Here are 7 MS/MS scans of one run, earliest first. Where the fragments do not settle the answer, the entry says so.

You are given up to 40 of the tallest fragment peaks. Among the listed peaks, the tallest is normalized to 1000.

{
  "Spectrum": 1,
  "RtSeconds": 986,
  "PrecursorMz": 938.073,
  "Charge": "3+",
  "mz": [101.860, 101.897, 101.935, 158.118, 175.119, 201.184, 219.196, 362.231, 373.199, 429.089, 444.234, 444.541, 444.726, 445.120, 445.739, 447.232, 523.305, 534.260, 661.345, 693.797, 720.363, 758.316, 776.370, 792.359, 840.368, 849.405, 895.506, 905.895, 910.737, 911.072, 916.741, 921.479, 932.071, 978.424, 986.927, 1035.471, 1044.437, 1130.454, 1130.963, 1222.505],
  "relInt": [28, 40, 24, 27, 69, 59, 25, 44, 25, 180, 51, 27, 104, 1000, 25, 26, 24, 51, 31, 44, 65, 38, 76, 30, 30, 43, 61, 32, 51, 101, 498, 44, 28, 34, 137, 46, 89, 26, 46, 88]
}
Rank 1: [iTRAQ8plex]-GTM[Oxidation]DDISQEEGGSQGEESVSGSQR and a sodium ion in place of a proton (+21.982 Da), position not fixed by the fragments
Reliability: toss-up, 40%
Other contenders: anything else - toss-up, 60%
Interpreted peaks: 175.119 y1 | 362.231 b1 | 447.232 y4 | 534.260 y5 | 661.345 b4-CH4SO | 720.363 y7 | 758.316 y15^2 | 776.370 b5-CH4SO | 840.368 b5 | 849.405 y8 | 916.741 prec-CH4SO^3 | 932.071 prec-H2O^3 | 986.927 y19^2 | 1035.471 y10 | 1044.437 y20^2

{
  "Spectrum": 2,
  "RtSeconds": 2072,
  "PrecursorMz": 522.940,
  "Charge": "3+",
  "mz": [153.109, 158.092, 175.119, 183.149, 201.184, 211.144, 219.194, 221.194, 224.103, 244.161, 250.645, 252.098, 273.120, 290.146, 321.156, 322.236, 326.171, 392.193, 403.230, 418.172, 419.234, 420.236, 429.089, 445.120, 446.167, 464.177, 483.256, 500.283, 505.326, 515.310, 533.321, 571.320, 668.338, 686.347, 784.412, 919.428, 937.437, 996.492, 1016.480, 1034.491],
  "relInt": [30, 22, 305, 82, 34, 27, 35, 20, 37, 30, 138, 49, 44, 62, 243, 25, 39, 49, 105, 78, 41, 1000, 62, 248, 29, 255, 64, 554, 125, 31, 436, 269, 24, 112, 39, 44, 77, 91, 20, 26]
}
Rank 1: [iTRAQ8plex]-DLPD[Dehydrated]GPDAPIDR
Reliability: very likely, 85%
Other contenders: anything else - long shot, 15%
Chemical formula: C61[13C]7H107N18[15N]O23; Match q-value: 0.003
Interpreted peaks: 158.092 y1-NH3 | 175.119 y1 | 183.149 int LP-CO | 211.144 int LP | 250.645 y4^2 | 252.098 int PD[Dehydrated]G | 273.120 y2-NH3 | 290.146 y2 | 326.171 int PID | 403.230 y3 | 420.236 b1 | 464.177 int PD[Dehydrated]GPD | 483.256 y4-NH3 | 500.283 y4 | 505.326 a2 | 515.310 b2-H2O | 533.321 b2 | 571.320 y5 | 668.338 y6-H2O | 686.347 y6 | 784.412 b5 | 919.428 y9-H2O | 937.437 y9 | 996.492 b7 | 1016.480 y10-H2O | 1034.491 y10

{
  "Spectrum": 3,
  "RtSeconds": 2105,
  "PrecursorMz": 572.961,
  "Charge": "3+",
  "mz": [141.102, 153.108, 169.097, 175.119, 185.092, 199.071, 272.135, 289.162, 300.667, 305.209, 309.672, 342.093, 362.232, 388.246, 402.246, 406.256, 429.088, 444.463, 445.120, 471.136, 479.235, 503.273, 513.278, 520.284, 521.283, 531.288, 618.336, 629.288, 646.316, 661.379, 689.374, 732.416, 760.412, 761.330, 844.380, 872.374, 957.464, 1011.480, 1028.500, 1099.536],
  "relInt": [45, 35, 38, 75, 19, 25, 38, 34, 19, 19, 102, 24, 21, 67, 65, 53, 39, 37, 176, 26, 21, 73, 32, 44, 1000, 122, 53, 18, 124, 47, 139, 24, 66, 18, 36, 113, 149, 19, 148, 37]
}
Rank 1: [iTRAQ8plex]-TDPAALT[Dehydrated]DDEINR
Reliability: likely, 80%
Other contenders: [iTRAQ8plex]-TDPAALTD[Dehydrated]DEINR - long shot, 5%
Interpreted peaks (top candidate): 141.102 int PA-CO | 169.097 int PA | 175.119 y1 | 199.071 int T[Dehydrated]D | 272.135 y2-NH3 | 289.162 y2 | 305.209 intact tag | 402.246 y3 | 406.256 b1 | 479.235 y8^2 | 503.273 b2-H2O | 513.278 y4-H2O | 521.283 b2 | 531.288 y4 | 618.336 b3 | 629.288 y5-NH3 | 646.316 y5 | 661.379 a4 | 689.374 b4 | 732.416 a5 | 760.412 b5 | 844.380 y7 | 957.464 y8 | 1011.480 y9-NH3 | 1028.500 y9 | 1099.536 y10

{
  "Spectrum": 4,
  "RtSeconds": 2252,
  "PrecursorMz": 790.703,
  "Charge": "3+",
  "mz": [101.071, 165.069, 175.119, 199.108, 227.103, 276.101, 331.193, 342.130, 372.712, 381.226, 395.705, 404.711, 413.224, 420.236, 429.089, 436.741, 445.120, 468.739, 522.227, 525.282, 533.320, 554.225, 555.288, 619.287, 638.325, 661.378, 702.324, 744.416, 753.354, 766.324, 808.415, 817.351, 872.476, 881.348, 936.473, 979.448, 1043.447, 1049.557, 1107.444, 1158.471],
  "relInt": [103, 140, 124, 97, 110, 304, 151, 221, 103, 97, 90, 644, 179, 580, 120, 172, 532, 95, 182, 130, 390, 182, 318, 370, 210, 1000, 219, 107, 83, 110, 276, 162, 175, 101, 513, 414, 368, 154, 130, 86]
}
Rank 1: [iTRAQ8plex]-DLQM[Oxidation]QLVDPEDM[Dioxidation]PAMER
Reliability: toss-up, 50%
Other contenders: [iTRAQ8plex]-DLQM[Oxidation]QLVDPEDMPAM[Dioxidation]ER - toss-up, 40%
Interpreted peaks (top candidate): 101.071 Imm-Q | 175.119 y1 | 342.130 int DPE | 420.236 b1 | 533.320 b2 | 554.225 y9^2 | 661.378 b3 | 744.416 b4-CH4SO | 766.324 y6 | 808.415 b4 | 872.476 b5-CH4SO | 881.348 y7 | 936.473 b5 | 1049.557 b6 | 1107.444 y9

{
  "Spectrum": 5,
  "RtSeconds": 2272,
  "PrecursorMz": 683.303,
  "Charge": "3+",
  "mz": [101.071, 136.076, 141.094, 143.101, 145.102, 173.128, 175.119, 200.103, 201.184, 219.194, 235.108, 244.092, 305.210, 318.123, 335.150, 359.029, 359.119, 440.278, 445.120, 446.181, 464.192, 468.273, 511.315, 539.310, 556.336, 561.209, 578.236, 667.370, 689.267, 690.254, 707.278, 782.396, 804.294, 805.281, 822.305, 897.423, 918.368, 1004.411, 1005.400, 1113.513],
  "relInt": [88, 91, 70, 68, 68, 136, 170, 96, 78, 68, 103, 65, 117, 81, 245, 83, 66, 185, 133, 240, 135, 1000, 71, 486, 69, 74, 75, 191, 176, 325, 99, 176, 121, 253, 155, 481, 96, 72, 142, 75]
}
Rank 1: [iTRAQ8plex]-YAQDDFS[Dehydrated]LDENEC[Carbamidomethyl]R
Reliability: likely, 80%
Other contenders: [iTRAQ8plex]-YAQDDFSLD[Dehydrated]ENEC[Carbamidomethyl]R - long shot, 5%
Interpreted peaks (top candidate): 101.071 Imm-Q | 136.076 Imm-Y | 175.119 y1 | 200.103 int AQ | 244.092 int QD | 305.210 intact tag | 318.123 y2-NH3 | 335.150 y2 | 359.119 int QDD | 440.278 a1 | 446.181 y3-H2O | 464.192 y3 | 468.273 b1 | 511.315 a2 | 539.310 b2 | 561.209 y4-NH3 | 578.236 y4 | 667.370 b3 | 689.267 y5-H2O | 690.254 y5-NH3 | 707.278 y5 | 782.396 b4 | 804.294 y6-H2O | 805.281 y6-NH3 | 822.305 y6 | 897.423 b5 | 918.368 y7-NH3 | 1004.411 y8 | 1113.513 b7

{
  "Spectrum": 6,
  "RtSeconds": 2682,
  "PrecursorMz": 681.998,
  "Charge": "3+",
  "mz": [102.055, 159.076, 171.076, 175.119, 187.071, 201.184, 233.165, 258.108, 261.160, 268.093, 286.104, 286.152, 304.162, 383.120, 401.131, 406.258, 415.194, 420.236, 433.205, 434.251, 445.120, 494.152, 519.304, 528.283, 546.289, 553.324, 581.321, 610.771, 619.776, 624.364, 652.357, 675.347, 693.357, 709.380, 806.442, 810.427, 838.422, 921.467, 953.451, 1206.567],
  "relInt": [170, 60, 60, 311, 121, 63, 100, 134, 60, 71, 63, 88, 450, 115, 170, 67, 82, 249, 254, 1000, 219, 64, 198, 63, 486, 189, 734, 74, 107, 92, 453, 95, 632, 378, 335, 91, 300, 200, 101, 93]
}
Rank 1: [iTRAQ8plex]-EFAGEDT[Dehydrated]SDLFLEER
Reliability: toss-up, 50%
Other contenders: [iTRAQ8plex]-EFAGEDTS[Dehydrated]DLFLEER - long shot, 35%; anything else - long shot, 15%
Interpreted peaks (top candidate): 102.055 Imm-E | 159.076 int GE-CO | 171.076 int T[Dehydrated]S | 175.119 y1 | 187.071 int GE | 233.165 int LF-CO | 258.108 int AGE | 261.160 int LF | 268.093 int DT[Dehydrated]S-H2O | 286.104 int DT[Dehydrated]S | 286.152 y2-H2O | 304.162 y2 | 401.131 int DT[Dehydrated]SD | 406.258 a1 | 415.194 y3-H2O | 433.205 y3 | 434.251 b1 | 528.283 y4-H2O | 546.289 y4 | 553.324 a2 | 581.321 b2 | 624.364 a3 | 652.357 b3 | 675.347 y5-H2O | 693.357 y5 | 709.380 b4 | 806.442 y6 | 810.427 a5 | 838.422 b5 | 921.467 y7 | 953.451 b6 | 1206.567 y10

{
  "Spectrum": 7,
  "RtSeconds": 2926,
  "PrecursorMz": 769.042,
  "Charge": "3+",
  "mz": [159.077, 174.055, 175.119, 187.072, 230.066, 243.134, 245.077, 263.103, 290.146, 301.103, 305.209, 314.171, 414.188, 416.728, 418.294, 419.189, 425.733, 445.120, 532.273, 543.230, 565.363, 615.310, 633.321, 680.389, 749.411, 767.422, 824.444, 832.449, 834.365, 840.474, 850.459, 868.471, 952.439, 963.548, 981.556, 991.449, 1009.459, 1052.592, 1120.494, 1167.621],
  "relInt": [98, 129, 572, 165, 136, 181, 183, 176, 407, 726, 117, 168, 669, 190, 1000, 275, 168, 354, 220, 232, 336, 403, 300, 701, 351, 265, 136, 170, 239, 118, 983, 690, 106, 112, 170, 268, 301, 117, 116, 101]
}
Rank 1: [iTRAQ8plex]-LFDSTIADEGTW[Dioxidation]TLEDR
Reliability: very likely, 90%
Chemical formula: C93[13C]7H153N24[15N]O37; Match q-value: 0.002
Interpreted peaks: 159.077 int GT | 175.119 y1 | 187.072 int AD | 243.134 int LE | 245.077 int DE | 263.103 int FD | 290.146 y2 | 305.209 intact tag | 418.294 b1 | 419.189 y3 | 532.273 y4 | 565.363 b2 | 615.310 y5-H2O | 633.321 y5 | 680.389 b3 | 749.411 b4-H2O | 767.422 b4 | 834.365 y6-NH3 | 840.474 a5 | 850.459 b5-H2O | 868.471 b5 | 952.439 y7 | 963.548 b6-H2O | 981.556 b6 | 991.449 y8-H2O | 1009.459 y8 | 1052.592 b7 | 1120.494 y9-H2O | 1167.621 b8

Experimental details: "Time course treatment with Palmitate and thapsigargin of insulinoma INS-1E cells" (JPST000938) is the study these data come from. Biological source: Rattus rattus. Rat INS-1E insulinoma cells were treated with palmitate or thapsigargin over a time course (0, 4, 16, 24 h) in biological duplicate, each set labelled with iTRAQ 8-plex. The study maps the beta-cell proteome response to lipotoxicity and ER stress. The digestion used trypsin. How were the spectra acquired? On LTQ Orbitrap Velos, using HCD.